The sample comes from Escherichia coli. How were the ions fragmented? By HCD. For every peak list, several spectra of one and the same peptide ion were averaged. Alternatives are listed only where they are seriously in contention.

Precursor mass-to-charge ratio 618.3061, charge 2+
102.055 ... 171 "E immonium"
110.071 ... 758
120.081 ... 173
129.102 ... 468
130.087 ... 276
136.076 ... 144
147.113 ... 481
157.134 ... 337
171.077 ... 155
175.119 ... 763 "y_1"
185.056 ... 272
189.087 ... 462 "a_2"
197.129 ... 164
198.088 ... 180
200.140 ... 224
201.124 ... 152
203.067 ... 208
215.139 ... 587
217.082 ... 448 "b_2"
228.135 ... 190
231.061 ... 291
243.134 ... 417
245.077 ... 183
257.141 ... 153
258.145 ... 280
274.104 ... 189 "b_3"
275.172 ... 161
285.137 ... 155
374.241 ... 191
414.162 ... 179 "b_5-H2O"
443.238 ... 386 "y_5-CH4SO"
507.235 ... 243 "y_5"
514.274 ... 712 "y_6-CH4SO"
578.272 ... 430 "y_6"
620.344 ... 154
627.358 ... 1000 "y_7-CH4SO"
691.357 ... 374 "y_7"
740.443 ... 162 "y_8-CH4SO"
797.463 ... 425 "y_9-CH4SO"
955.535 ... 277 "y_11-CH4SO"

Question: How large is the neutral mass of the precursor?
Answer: The m/z less the proton mass (1.00728), all multiplied by 2, is 1234.598 Da.

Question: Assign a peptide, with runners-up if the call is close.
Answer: SEGTGIIAGGAM[Oxidation]R (confidence 0.99)

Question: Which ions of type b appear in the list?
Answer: b2 and b3.